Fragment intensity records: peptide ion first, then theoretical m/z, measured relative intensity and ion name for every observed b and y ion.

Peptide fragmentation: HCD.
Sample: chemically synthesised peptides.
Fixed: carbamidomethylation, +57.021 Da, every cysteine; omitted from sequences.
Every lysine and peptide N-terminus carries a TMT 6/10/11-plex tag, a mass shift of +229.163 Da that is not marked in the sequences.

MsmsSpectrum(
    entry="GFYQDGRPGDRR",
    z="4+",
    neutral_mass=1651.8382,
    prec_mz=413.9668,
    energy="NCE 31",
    ions=[(166.11, 31.01, "y2++"), (175.12, 33.01, "y1+"), (252.14, 2.00, "y4++"), (271.82, 100.00, "y7+++"), (287.19, 18.99, "b1+"), (300.66, 12.00, "y5++"), (310.16, 2.00, "y8+++"), (331.22, 8.00, "y2+"), (352.85, 2.00, "y9+++"), (407.23, 9.00, "y7++"), (434.26, 74.02, "b2+"), (456.23, 15.00, "y11+++"), (464.74, 14.00, "y8++"), (493.58, 2.00, "b11+++"), (527.27, 3.00, "b7++"), (528.77, 10.00, "y9++"), (597.32, 24.00, "b3+"), (610.30, 3.00, "y10++"), (661.82, 12.00, "b10++"), (725.38, 3.00, "b4+"), (840.41, 23.00, "b5+")]
)

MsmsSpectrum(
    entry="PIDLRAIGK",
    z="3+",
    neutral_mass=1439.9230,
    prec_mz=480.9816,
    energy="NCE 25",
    ions=[(412.76, 2.00, "b5++"), (433.30, 2.00, "y2+"), (443.81, 100.00, "y6++"), (555.33, 50.00, "b3+"), (617.42, 2.00, "y4+")]
)

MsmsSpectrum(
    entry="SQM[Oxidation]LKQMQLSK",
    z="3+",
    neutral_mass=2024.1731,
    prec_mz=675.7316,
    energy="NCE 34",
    ions=[(317.20, 50.00, "b1+"), (376.28, 100.00, "y1+"), (445.26, 25.00, "b2+"), (463.31, 100.00, "y2+"), (531.82, 37.50, "b5++"), (576.39, 87.50, "y3+"), (592.30, 12.50, "b3+"), (595.85, 62.50, "b6++"), (660.91, 62.50, "y7++"), (661.37, 62.50, "b7++"), (704.45, 75.00, "y4+"), (717.45, 37.50, "y8++"), (725.40, 37.50, "b8++"), (781.94, 25.00, "b9++"), (825.46, 25.00, "b10++"), (835.49, 50.00, "y5+"), (963.55, 37.50, "y6+")]
)

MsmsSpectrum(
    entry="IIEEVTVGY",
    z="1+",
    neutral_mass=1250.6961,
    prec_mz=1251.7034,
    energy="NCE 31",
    ions=[(343.25, 29.00, "b1+"), (456.34, 23.00, "b2+"), (585.38, 31.01, "b3+"), (714.42, 100.00, "b4+"), (813.49, 66.99, "b5+"), (914.54, 68.99, "b6+"), (1013.61, 22.00, "b7+"), (1070.63, 18.01, "b8+")]
)

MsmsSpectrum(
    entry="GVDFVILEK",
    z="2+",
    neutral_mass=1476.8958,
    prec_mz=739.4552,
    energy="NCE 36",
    ions=[(287.19, 14.00, "b1+"), (376.28, 50.00, "y1+"), (386.26, 18.99, "b2+"), (501.29, 100.00, "b3+"), (505.32, 34.01, "y2+"), (618.40, 42.99, "y3+"), (648.36, 33.01, "b4+"), (731.49, 41.99, "y4+"), (747.42, 58.98, "b5+"), (830.55, 16.00, "y5+"), (860.51, 42.99, "b6+"), (973.59, 21.00, "b7+"), (977.62, 39.99, "y6+"), (1092.65, 12.00, "y7+"), (1102.63, 17.00, "b8+")]
)

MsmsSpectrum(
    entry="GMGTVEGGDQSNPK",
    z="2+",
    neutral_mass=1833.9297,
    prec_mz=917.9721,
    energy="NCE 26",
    ions=[(473.33, 4.00, "y2+"), (802.46, 2.00, "y5+"), (804.41, 2.00, "b6+"), (917.49, 27.00, "y6+"), (918.46, 100.00, "b8+"), (1031.53, 2.00, "y8+"), (1033.48, 3.00, "b9+"), (1362.62, 2.00, "b12+")]
)

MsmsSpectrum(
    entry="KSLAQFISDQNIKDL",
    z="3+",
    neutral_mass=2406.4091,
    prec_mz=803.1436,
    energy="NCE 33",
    ions=[(294.22, 2.90, "b1++"), (337.73, 2.90, "b2++"), (394.28, 11.60, "b3++"), (429.79, 18.84, "b4++"), (493.82, 78.27, "b5++"), (567.36, 100.00, "b6++"), (587.43, 2.90, "b1+"), (604.39, 30.44, "y3+"), (623.90, 57.96, "b7++"), (667.42, 18.84, "b8++"), (674.46, 1.45, "b2+"), (717.47, 11.60, "y4+"), (724.93, 36.23, "b9++"), (787.54, 2.90, "b3+"), (788.96, 11.60, "b10++"), (831.51, 14.49, "y5+"), (845.98, 11.60, "b11++"), (858.58, 5.80, "b4+"), (902.52, 4.35, "b12++"), (959.57, 10.14, "y6+"), (986.64, 5.80, "b5+"), (1074.60, 8.70, "y7+"), (1133.71, 5.80, "b6+"), (1161.63, 26.10, "y8+"), (1246.79, 2.90, "b7+"), (1274.72, 5.80, "y9+"), (1421.78, 2.90, "y10+")]
)

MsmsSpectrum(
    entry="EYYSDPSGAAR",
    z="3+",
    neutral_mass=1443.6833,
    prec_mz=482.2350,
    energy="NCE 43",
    ions=[(175.12, 52.00, "y1+"), (246.16, 5.00, "y2+"), (279.65, 7.00, "y6++"), (374.21, 23.00, "y4+"), (461.25, 45.00, "y5+"), (522.28, 68.99, "b2+"), (558.30, 100.00, "y6+"), (685.34, 3.00, "b3+"), (887.40, 5.00, "b5+")]
)

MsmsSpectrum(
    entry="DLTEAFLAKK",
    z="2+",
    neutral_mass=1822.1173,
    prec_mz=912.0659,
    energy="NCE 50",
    ions=[(345.20, 100.00, "b1+"), (376.28, 18.99, "y1+"), (458.28, 25.00, "b2+"), (559.33, 24.00, "b3+"), (688.37, 47.00, "b4+"), (733.53, 4.00, "y2+"), (759.41, 34.01, "b5+"), (804.57, 4.00, "y3+"), (906.48, 11.00, "b6+"), (917.65, 1.00, "y4+"), (1019.56, 2.00, "b7+")]
)

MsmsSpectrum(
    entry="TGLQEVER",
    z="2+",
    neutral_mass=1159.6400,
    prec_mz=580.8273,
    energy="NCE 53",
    ions=[(175.12, 100.00, "y1+"), (304.16, 10.00, "y2+"), (331.22, 22.00, "b1+"), (388.24, 74.02, "b2+"), (403.23, 16.00, "y3+"), (501.32, 64.01, "b3+"), (532.27, 4.00, "y4+"), (629.38, 33.01, "b4+"), (660.33, 2.00, "y5+"), (758.42, 9.00, "b5+"), (830.44, 3.00, "y7+")]
)

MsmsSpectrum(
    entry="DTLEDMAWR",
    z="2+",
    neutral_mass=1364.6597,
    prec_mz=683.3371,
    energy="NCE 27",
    ions=[(175.12, 29.00, "y1+"), (345.20, 18.99, "b1+"), (361.20, 3.00, "y2+"), (432.24, 3.00, "y3+"), (446.24, 6.00, "b2+"), (559.33, 6.00, "b3+"), (563.28, 100.00, "y4+"), (678.30, 13.00, "y5+"), (688.37, 15.00, "b4+"), (803.40, 96.00, "b5+"), (807.35, 5.00, "y6+"), (920.43, 5.00, "y7+"), (934.44, 14.00, "b6+"), (1005.48, 36.01, "b7+"), (1021.48, 18.01, "y8+"), (1191.56, 10.00, "b8+")]
)